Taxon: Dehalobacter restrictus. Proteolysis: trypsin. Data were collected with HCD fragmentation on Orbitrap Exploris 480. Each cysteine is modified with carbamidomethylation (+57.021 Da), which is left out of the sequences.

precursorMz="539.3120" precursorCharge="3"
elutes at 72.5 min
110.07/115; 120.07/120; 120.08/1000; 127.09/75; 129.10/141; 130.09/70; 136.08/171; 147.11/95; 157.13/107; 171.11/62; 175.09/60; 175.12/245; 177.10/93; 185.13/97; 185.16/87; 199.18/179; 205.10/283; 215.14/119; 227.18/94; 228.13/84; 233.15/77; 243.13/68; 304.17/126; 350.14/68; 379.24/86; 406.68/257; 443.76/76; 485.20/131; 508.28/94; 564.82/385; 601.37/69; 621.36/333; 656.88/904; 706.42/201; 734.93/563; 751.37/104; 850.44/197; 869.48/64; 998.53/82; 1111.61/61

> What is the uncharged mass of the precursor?
It is 1614.914 Da, since (m/z − 1.00728) × 3 gives that value.

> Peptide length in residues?
Residue count: 14.

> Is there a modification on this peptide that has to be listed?
No, none.

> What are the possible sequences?
FGVAILEEALELRR
Reliability: 0.99
Runners-up: nothing close

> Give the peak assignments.
175.12: y1+, 379.24: y6++, 443.76: y7++, 508.28: y8++, 564.82: y9++, 621.36: y10++, 656.88: y11++, 706.42: y12++, 734.93: y13++, 205.10: b2+, 304.17: b3+, 601.37: b6+, 869.48: y7-NH3+, 998.53: y8-NH3+, 1111.61: y9-NH3+, 177.10: a2+, 157.13: internal AI-CO, 171.11: internal VA, 185.13: internal AI, 199.18: internal IL-CO, 215.14: internal LE-CO, 227.18: internal IL, 228.13: internal GVA, 243.13: internal LE, 120.08: immonium F

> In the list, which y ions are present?
y1, y6, y7, y8, y9, y10, y11, y12 and y13.